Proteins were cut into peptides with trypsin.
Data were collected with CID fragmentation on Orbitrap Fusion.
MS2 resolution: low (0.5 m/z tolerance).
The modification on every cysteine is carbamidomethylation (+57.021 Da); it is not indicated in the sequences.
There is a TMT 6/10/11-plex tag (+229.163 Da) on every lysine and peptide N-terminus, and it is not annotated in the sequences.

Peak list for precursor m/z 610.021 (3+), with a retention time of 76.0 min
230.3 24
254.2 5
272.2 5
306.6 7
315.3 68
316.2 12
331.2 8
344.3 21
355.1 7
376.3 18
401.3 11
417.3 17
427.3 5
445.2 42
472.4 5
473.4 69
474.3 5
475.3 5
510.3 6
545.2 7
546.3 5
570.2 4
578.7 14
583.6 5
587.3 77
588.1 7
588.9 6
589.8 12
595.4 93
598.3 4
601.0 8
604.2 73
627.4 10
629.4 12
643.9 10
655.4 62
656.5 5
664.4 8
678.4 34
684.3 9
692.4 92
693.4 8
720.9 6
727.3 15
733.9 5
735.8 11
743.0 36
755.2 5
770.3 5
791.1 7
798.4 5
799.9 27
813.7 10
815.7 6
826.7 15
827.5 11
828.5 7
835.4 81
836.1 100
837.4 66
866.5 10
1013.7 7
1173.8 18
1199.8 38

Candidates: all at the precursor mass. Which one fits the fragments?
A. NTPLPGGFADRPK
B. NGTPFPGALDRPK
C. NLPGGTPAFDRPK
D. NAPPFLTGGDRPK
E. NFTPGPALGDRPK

It's A: NTPLPGGFADRPK.

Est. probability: 99%
Labelled peaks:
m/z 692.4: y11^2
m/z 587.3: y9^2
m/z 604.2: p-18^3
m/z 473.4: y2
m/z 315.3: y3^2
m/z 655.4: b4
m/z 445.2: b2
m/z 743.0: y12^2
m/z 678.4: b11^2
m/z 344.3: b1
m/z 376.3: y1
m/z 1173.8: y9
m/z 417.3: a2
m/z 727.3: b12^2 or y4-17
m/z 629.4: y3
m/z 866.5: b7
m/z 627.4: a4
m/z 643.9: y10^2
m/z 1013.7: b8
m/z 815.7: y5
m/z 510.3: y7^2
m/z 474.3: y2 isotope
m/z 798.4: y5-17
m/z 427.3: b2-18
m/z 656.5: b4 isotope